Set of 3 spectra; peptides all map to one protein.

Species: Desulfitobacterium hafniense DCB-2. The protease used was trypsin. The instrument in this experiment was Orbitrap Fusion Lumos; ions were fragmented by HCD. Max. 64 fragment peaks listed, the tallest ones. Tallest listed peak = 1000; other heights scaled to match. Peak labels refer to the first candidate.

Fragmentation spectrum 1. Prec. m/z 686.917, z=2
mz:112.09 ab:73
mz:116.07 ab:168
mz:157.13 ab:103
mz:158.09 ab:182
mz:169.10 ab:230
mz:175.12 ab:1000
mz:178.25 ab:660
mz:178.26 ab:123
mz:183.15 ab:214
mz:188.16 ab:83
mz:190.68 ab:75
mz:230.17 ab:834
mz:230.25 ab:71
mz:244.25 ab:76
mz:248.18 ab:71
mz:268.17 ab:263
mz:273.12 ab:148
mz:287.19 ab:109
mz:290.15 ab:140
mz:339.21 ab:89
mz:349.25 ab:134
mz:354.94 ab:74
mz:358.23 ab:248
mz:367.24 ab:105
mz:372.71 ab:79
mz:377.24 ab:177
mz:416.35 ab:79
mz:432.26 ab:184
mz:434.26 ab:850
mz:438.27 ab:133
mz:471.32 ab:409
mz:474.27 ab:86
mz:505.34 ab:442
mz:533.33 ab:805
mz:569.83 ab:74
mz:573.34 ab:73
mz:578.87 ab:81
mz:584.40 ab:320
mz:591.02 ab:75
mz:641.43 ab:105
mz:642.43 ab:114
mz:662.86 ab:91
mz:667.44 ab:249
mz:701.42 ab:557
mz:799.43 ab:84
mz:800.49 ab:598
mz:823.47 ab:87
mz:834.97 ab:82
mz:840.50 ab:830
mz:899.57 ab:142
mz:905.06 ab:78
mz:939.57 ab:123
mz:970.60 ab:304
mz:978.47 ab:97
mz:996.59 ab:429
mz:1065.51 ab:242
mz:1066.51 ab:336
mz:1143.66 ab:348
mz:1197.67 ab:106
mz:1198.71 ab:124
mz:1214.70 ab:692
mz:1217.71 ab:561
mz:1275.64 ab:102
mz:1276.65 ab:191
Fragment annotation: 175.12 (y1+); 290.15 (y2+); 474.27 (y4+); 573.34 (y5+); 840.50 (y8+); 939.57 (y9+); 996.59 (y10+); 377.24 (b1+); 434.26 (b2+); 533.33 (b3+); 701.42 (b5+); 800.49 (b6+); 899.57 (b7+); 970.60 (b8+); 1198.71 (b10+); 158.09 (y1-NH3+); 273.12 (y2-NH3+); 823.47 (y8-NH3+); 349.25 (a1+); 505.34 (a3+); 169.10 (internal-PA); 268.17 (internal-VPA); 367.24 (internal-VPAV); 438.27 (internal-PAVVA); 112.09 (immonium R-NH3); 230.17 (whole tag)
Ranking: {"(+229.16)-FGVPAVVAIN(+0.98)R": 0.99}

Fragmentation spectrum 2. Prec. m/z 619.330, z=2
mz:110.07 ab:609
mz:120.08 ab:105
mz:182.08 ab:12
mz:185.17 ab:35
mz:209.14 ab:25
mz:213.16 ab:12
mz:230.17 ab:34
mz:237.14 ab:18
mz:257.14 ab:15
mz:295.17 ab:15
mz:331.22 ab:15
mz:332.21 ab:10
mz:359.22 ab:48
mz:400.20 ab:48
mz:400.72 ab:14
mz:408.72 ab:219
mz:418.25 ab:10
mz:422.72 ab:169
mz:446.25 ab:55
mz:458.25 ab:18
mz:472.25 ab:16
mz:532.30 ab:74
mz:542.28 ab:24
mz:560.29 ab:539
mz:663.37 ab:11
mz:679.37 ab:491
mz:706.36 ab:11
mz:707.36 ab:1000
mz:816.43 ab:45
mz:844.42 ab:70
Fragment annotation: 182.08 (y1+); 295.17 (y2+); 359.22 (b1+); 446.25 (b2+); 560.29 (b3+); 707.36 (b4+); 844.42 (b5+); 422.72 (b5++); 472.25 (b6++); 542.28 (b3-H2O+); 331.22 (a1+); 418.25 (a2+); 532.30 (a3+); 679.37 (a4+); 816.43 (a5+); 185.17 (internal-VL-CO); 209.14 (internal-HV-CO); 213.16 (internal-VL); 237.14 (internal-HV); 110.07 (immonium H); 120.08 (immonium F); 230.17 (whole tag)
Ranking: {"(+229.16)-ESNFHVLY": 0.99}

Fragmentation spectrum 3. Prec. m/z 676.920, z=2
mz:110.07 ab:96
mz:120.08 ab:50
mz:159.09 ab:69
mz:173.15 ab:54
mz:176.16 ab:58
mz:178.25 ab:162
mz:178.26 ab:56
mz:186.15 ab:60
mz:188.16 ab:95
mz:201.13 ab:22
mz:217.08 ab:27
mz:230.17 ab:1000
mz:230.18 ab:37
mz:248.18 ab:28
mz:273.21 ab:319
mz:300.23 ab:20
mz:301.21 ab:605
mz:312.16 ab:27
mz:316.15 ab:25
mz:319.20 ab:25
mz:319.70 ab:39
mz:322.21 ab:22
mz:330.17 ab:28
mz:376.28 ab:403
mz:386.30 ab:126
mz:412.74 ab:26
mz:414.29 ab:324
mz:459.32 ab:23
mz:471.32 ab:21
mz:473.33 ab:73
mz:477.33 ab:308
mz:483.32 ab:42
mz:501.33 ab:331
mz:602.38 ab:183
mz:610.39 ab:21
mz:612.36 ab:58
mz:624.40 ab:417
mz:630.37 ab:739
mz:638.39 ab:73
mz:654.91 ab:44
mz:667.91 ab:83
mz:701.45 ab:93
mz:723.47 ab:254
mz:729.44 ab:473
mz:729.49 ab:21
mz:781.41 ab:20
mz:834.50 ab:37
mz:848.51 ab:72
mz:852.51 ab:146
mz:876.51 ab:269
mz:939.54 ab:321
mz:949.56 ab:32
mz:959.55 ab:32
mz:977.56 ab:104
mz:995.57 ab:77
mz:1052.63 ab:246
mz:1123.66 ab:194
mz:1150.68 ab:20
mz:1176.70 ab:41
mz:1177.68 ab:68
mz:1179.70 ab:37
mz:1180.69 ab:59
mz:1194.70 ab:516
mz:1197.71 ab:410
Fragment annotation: 376.28 (y1+); 477.33 (y2+); 624.40 (y3+); 723.47 (y4+); 852.51 (y5+); 939.54 (y6+); 1052.63 (y7+); 301.21 (b1+); 414.29 (b2+); 501.33 (b3+); 630.37 (b4+); 729.44 (b5+); 876.51 (b6+); 977.56 (b7+); 459.32 (y2-H2O+); 834.50 (y5-H2O+); 483.32 (b3-H2O+); 612.36 (b4-H2O+); 959.55 (b7-H2O+); 273.21 (a1+); 386.30 (a2+); 473.33 (a3+); 602.38 (a4+); 701.45 (a5+); 848.51 (a6+); 949.56 (a7+); 667.91 (prec-H2O++); 201.13 (internal-LS); 217.08 (internal-SE); 312.16 (internal-LSE-H2O); 316.15 (internal-SEV); 330.17 (internal-LSE); 120.08 (immonium F); 230.17 (whole tag)
Ranking: {"(+229.16)-ALSEVFTK(+229.16)": 0.99}

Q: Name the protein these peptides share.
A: Formate--tetrahydrofolate ligase 1 (fhs1, Q251P8).

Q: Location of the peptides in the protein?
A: FGVPAVVAINR (370-380), ALSEVFTK (404-411), ESNFHVLY (431-438).

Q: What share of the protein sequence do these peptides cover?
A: Residues covered: 27; residues in the protein: 556; coverage: 5%.